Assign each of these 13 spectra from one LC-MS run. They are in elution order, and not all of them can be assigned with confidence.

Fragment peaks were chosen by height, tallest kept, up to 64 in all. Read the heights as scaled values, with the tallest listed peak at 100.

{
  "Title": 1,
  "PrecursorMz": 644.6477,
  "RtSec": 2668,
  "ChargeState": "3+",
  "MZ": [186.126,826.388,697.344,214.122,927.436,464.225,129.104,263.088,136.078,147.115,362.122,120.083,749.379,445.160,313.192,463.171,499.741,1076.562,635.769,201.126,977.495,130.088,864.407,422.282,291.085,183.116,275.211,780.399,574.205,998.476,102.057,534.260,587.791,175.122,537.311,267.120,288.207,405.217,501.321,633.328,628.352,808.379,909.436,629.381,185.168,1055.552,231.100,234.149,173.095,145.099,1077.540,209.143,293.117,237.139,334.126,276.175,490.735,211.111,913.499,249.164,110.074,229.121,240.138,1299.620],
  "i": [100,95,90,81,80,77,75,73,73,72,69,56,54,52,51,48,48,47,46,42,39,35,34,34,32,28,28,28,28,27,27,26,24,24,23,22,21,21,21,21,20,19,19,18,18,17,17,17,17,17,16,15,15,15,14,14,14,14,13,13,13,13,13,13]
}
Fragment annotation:
  102.06 a1
  120.08 F immonium
  129.10 y1-18
  130.09 y1-17
  136.08 Y immonium
  147.12 y1
  211.11 b3^2
  240.14 b2-18
  405.22 y4
  534.26 y5
  633.33 y6
  780.40 y7
  909.44 y8
  1299.62 b10
Likeliest peptide: EKYPNIN[Deamidated]YEFVEGSNK [0.65]; else EKYPN[Deamidated]INYEFVEGSNK [0.25]

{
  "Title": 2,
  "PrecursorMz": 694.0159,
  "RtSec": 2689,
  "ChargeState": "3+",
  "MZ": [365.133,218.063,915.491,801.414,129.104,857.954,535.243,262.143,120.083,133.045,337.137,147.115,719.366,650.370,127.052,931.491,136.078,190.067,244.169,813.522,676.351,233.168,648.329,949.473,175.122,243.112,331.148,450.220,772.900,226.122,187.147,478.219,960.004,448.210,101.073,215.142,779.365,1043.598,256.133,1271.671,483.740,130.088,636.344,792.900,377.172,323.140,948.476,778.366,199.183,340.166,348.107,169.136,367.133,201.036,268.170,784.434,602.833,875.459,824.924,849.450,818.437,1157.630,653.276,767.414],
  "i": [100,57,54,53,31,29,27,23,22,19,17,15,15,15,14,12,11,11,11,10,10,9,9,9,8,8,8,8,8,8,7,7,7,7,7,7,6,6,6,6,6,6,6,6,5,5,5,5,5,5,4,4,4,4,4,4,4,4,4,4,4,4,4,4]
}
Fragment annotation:
  120.08 F immonium
  129.10 y1-18
  130.09 y1-17
  133.05 a1
  147.12 y1
  190.07 a2
  218.06 b2
  262.14 y2
  268.17 internal-PVA
  331.15 internal-IGC[Carbamidomethyl]
  337.14 a3
  365.13 b3
  377.17 y3
  448.21 y4
  450.22 a4
  478.22 b4
  535.24 b5
  636.34 y12^2
  648.33 y6
  719.37 y7
  772.90 b14^2
  792.90 y15-17^2
  801.41 y15^2
  818.44 y8
  849.45 y16-17^2
  857.95 y16^2
  915.49 y9
  931.49 y17^2
  960.00 y18^2
  1157.63 y11
  1271.67 y12
Likeliest peptide: C[Carbamidomethyl]GFIGC[Carbamidomethyl]INNKPVAISADDK at M+1 [0.99]

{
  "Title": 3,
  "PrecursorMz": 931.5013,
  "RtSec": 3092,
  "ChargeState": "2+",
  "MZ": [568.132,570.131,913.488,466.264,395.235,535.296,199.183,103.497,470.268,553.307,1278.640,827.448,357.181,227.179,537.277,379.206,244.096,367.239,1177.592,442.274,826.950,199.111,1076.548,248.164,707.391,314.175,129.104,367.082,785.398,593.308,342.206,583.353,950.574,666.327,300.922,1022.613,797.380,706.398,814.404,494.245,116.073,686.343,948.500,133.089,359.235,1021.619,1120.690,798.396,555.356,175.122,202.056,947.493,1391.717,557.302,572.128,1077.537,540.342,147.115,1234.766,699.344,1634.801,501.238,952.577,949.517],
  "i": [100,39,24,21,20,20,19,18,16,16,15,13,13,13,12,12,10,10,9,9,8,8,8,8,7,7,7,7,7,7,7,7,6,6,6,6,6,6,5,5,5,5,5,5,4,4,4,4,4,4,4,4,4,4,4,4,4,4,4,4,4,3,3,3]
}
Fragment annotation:
  116.07 y1
  199.11 y2-18
  199.18 a2
  227.18 b2
  314.18 y3
  342.21 b3
  357.18 internal-IDQ
  442.27 y4
  470.27 b4
  501.24 internal-QEDK
  555.36 a5
  557.30 y5
  583.35 b5
  686.34 y6
  797.38 y7-17
  814.40 y7
  1076.55 y9
  1177.59 y10
  1278.64 y11
  1391.72 y12
  1634.80 y14
Likeliest peptide: LIDQLTTYVQEDKPTP at M+1 [0.99]

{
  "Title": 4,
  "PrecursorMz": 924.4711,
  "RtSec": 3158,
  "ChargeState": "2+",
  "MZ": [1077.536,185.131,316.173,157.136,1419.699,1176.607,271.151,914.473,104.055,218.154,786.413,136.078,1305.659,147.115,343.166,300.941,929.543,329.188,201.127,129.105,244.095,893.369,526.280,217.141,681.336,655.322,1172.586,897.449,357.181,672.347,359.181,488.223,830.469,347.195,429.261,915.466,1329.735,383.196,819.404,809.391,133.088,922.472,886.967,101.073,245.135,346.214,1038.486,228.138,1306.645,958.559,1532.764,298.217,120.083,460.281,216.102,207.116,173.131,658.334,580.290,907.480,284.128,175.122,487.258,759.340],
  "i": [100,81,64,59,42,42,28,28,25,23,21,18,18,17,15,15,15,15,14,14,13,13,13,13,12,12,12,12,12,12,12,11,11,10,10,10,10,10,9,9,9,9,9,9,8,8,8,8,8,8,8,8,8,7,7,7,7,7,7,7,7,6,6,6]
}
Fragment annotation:
  101.07 Q immonium
  104.06 M immonium
  129.11 y1-18
  136.08 Y immonium
  147.12 y1
  157.14 a2
  185.13 b2
  201.13 y2-17
  216.10 internal-NE-28
  217.14 internal-LM-28
  218.15 y2
  228.14 internal-IN
  244.10 internal-NE
  245.14 internal-LM
  316.17 b3
  329.19 y3-18
  343.17 internal-NEV
  347.20 y3
  357.18 internal-INE
  359.18 internal-MIN
  429.26 b4
  460.28 y4
  488.22 internal-MINE
  526.28 b5-17
  580.29 y11-17^2
  655.32 b6-17
  672.35 b6
  786.41 y8
  897.45 y9-17
  914.47 y9
  915.47 p-18^2
  1077.54 y10
  1176.61 y11
  1305.66 y12
  1419.70 y13
  1532.76 y14
Likeliest peptide: ALMINEVYQN[Ammonia-loss]GTALEAK [0.35]

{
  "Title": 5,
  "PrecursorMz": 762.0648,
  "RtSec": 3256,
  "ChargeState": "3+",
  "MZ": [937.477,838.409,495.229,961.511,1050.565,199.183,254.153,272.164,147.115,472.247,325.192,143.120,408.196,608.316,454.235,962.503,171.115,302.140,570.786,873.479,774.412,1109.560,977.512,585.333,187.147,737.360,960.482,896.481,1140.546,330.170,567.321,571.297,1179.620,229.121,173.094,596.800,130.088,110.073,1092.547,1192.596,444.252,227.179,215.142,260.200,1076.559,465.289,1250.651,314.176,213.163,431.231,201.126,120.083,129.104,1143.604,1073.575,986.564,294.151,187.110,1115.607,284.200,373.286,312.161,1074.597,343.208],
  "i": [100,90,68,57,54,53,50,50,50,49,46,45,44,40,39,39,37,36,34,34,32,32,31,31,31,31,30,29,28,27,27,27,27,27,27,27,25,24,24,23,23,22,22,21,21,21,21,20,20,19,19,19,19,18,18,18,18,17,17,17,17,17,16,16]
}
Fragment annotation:
  110.07 H immonium
  120.08 F immonium
  129.10 y1-18
  130.09 y1-17
  147.12 y1
  201.13 a2
  229.12 b2
  312.16 b3-18
  314.18 y3-17
  330.17 b3
  977.51 y19^2
  1076.56 y21-18^2
  1092.55 y10
Likeliest peptide: LDTLVADIHAAAGTEFNVNSPK at M+1 [0.35]

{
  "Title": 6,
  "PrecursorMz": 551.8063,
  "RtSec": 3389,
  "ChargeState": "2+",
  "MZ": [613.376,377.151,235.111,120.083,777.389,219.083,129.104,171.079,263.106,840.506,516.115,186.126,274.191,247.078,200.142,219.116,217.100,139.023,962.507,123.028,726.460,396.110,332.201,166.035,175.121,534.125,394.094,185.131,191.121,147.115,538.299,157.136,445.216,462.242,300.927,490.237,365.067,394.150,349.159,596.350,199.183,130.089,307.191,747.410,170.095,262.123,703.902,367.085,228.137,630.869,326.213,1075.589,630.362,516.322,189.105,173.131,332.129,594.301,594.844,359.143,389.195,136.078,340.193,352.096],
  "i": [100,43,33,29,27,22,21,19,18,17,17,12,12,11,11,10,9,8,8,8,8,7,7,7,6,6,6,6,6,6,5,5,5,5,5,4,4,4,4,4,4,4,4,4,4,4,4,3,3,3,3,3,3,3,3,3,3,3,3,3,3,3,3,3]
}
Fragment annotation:
  120.08 F immonium
  175.12 y1
  200.14 internal-NI-28
  228.14 internal-NI
  235.11 a2
  262.12 internal-FN
  263.11 b2
  274.19 y2
  307.19 y5^2
  340.19 internal-PLE
  349.16 a3
  359.14 b3-18
  377.15 b3
  462.24 a4
  490.24 b4
  516.32 y4
  596.35 y5-17
  613.38 y5
  726.46 y6
  840.51 y7
Likeliest peptide: N[Deamidated]FNIPLEVR [0.99]

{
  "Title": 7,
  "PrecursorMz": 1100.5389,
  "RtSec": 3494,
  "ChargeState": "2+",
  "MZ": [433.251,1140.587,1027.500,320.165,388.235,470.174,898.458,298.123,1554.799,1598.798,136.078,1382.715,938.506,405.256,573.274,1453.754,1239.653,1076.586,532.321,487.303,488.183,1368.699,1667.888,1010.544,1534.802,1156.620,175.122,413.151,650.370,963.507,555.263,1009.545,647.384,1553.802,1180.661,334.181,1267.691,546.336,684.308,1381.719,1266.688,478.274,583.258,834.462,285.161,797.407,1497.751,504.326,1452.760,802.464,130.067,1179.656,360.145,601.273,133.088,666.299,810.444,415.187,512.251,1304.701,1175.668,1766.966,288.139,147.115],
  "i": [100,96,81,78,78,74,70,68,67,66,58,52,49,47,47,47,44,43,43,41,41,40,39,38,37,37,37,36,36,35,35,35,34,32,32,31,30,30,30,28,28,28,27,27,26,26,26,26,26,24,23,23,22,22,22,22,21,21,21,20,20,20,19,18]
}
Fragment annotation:
  136.08 Y immonium
  175.12 y1
  288.14 a2
  298.12 b2-18
  360.15 internal-TEE
  388.24 y3
  413.15 b3-18
  470.17 b4-18
  487.30 y4
  488.18 b4
  573.27 a5
  583.26 b5-18
  601.27 b5
  650.37 y5
  684.31 b6-18
  797.41 y6
  834.46 y7-64
  898.46 y7
  963.51 y8-64
  1027.50 y8
  1076.59 y9-64
  1140.59 y9
  1239.65 y10
  1304.70 y11-64
  1368.70 y11
  1497.75 y12
  1534.80 y13-64
  1598.80 y13
Likeliest peptide: EWDGITEEVLETM[Oxidation]YVNVR at M+1 [0.99]

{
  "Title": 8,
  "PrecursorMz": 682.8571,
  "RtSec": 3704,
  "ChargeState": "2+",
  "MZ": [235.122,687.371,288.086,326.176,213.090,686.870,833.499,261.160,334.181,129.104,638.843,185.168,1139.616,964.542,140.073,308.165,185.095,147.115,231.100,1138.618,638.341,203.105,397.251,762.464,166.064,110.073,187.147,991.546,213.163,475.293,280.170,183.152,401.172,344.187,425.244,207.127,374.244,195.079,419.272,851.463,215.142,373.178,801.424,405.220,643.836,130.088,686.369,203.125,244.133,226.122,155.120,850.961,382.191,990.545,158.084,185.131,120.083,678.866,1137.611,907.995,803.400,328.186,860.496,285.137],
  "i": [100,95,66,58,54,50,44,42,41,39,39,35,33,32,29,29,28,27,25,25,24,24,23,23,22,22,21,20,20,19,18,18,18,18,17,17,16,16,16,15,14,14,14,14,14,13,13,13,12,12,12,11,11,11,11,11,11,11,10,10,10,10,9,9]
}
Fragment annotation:
  120.08 F immonium
  129.10 y1-18
  130.09 y1-17
  147.12 y1
  288.09 b3
  373.18 a4
  401.17 b4
  762.46 y6
  833.50 y7
  964.54 y8
Likeliest peptide: N[Deamidated]GDLMAFNQLLK [0.85]

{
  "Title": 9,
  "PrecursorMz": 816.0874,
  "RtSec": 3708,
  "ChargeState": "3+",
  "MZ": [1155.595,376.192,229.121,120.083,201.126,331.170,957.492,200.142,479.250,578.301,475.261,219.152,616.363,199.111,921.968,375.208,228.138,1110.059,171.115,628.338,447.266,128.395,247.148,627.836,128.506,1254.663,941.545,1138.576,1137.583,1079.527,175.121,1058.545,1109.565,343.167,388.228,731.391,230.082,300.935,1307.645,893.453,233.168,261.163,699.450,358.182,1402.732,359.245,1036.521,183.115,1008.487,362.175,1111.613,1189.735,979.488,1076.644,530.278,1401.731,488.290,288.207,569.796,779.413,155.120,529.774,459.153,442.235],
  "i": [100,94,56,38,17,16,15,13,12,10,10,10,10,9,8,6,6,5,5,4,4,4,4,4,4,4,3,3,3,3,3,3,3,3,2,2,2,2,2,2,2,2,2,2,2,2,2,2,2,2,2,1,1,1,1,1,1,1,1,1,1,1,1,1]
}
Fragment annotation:
  120.08 F immonium
  175.12 y1
  200.14 a2
  228.14 b2
  288.21 y2
  358.18 b3-17
  359.25 y3
  375.21 b3
  488.29 b4
  779.41 y6
  893.45 y7
  921.97 y15^2
  979.49 b16^2
  1008.49 y8
  1079.53 y9
  1109.57 y18^2
  1110.06 y18^2 M+1
  1307.65 y11
Likeliest peptide: NLFLDPYFKDIADNYQEALR at M+1 [0.95]; else N[Deamidated]LFLDPYFKDIADNYQEALR [0.05]
Either deamidation, or the instrument picked a heavier isotope.

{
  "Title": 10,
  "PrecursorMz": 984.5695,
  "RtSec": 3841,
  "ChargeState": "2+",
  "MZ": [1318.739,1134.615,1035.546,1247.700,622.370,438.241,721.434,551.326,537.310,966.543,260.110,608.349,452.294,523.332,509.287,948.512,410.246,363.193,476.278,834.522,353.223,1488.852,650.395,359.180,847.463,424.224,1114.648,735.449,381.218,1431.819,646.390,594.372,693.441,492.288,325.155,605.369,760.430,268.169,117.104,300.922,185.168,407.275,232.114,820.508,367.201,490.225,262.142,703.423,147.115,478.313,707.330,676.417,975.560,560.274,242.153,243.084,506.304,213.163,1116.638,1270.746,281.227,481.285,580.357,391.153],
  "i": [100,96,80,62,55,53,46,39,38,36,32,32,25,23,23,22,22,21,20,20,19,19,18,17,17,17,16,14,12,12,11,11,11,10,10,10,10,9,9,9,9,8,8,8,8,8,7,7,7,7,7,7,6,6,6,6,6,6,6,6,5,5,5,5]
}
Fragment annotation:
  147.12 y1
  185.17 a2
  213.16 b2
  242.15 internal-GIA
  262.14 y2
  325.16 internal-N[Ammonia-loss]GLG
  363.19 y3
  367.20 b4
  381.22 internal-LN[Ammonia-loss]GL
  476.28 y4
  537.31 b6
  646.39 y6
  650.40 b7
  693.44 a8
  703.42 b8-18
  721.43 b8
  760.43 y7
  834.52 b9
  847.46 y8
  948.51 y9
  975.56 p-18^2
  1035.55 y10
  1134.62 y11
  1247.70 y12
  1318.74 y13
  1431.82 y14
  1488.85 y15
Likeliest peptide: VLN[Ammonia-loss]GLGIAIVSTSNGLLTDK [0.70]

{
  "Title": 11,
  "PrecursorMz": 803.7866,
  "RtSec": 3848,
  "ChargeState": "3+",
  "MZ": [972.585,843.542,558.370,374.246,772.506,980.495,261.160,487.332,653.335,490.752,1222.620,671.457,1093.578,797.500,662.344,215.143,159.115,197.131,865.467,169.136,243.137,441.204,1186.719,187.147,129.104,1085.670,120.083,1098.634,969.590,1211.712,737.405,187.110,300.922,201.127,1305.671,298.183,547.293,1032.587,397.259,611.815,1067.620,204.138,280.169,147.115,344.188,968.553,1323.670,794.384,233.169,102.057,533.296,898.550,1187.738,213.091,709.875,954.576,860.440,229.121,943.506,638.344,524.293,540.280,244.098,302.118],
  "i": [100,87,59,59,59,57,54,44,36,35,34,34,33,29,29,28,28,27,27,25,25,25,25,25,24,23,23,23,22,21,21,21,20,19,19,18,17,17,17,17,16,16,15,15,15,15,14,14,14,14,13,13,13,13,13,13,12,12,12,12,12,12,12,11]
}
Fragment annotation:
  102.06 E immonium
  129.10 y1-18
  147.12 y1
  159.12 a2
  187.11 b2
  187.15 internal-TL-28
  197.13 internal-TL-18
  201.13 internal-VT
  204.14 y2
  215.14 internal-TL
  229.12 internal-DL
  243.14 internal-LE
  244.10 internal-QD
  261.16 y3
  344.19 internal-LET
  374.25 y4
  487.33 y5
  490.75 b9^2
  524.29 b5
  547.29 b10^2
  558.37 y6
  611.82 b11^2
  653.34 b12-18^2
  662.34 b12^2
  671.46 y7
  709.88 b13-18^2
  737.41 b7
  772.51 y8
  843.54 y9
  860.44 b16-18^2
  865.47 b8
  954.58 y10-18
  972.59 y10
  980.50 b9
  1085.67 y11
  1093.58 b10
  1186.72 y12
  1222.62 b11
  1305.67 b12-18
  1323.67 b12
Likeliest peptide: SVTVHNVQDLETLEATLAILGGK at M+1 [0.99]

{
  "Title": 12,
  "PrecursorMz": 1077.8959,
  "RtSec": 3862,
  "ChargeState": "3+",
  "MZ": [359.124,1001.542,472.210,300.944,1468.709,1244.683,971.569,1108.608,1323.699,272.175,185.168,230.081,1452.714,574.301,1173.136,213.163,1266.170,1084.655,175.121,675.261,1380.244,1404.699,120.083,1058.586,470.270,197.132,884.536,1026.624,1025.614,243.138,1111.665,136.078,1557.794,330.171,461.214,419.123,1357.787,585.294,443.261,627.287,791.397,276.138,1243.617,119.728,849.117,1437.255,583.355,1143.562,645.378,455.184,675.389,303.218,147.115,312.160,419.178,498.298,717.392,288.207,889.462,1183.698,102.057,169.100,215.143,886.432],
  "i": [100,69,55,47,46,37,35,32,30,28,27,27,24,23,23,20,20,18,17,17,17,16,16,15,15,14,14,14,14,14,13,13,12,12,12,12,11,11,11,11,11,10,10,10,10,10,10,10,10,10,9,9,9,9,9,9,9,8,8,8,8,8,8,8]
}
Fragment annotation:
  102.06 E immonium
  136.08 Y immonium
  175.12 y1
  230.08 b2
  303.22 y2
  359.12 b3
  455.18 b4-17
  470.27 internal-NEII
  472.21 b4
  585.29 b5
  884.54 y7
  971.57 y8
  1001.54 y17^2
  1084.66 y9
  1108.61 y19^2
  1173.14 y20^2
  1266.17 y21^2
  1323.70 y22^2
  1380.24 y23^2
Likeliest peptide: DNEIIDWETLPTEGEQYLISPIELEKR at M+1 [0.99]

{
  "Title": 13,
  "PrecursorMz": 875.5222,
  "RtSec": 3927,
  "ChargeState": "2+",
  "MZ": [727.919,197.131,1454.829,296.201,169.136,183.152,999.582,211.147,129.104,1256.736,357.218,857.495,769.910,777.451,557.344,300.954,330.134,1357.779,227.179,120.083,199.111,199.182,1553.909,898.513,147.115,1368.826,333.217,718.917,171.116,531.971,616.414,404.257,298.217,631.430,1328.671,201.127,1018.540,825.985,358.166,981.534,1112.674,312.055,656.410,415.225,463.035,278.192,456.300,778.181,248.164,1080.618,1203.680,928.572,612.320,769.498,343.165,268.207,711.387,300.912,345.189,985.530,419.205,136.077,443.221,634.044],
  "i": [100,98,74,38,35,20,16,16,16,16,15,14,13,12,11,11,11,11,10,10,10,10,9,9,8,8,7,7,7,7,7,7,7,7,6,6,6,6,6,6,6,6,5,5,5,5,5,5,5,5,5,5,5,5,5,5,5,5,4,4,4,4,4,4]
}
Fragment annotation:
  129.10 y1-18
  147.12 y1
  169.14 a2
  171.12 internal-PT-28
  197.13 b2
  199.11 internal-PT
  201.13 internal-SL
  268.21 a3
  278.19 b3-18
  296.20 b3
  343.17 internal-PTGS
  357.22 y3
  557.34 y5
  656.41 y6
  718.92 y14-18^2
  727.92 y14^2
  769.50 y7
  777.45 y15^2
  825.99 y16^2
  981.53 b10
  999.58 y9
  1112.67 y10
  1256.74 y12
  1357.78 y13
  1454.83 y14
  1553.91 y15
Likeliest peptide: VPVPTGSLTELVTVLD[Dehydrated]K [0.85]

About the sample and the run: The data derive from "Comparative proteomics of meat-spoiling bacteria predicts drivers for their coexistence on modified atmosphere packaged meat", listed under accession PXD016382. Recorded for this sample: material: bacterial cells; medium: meat simulation medium; time: exponential growth phase. The sample was digested using trypsin. Setup: Q Exactive HF-X, HCD.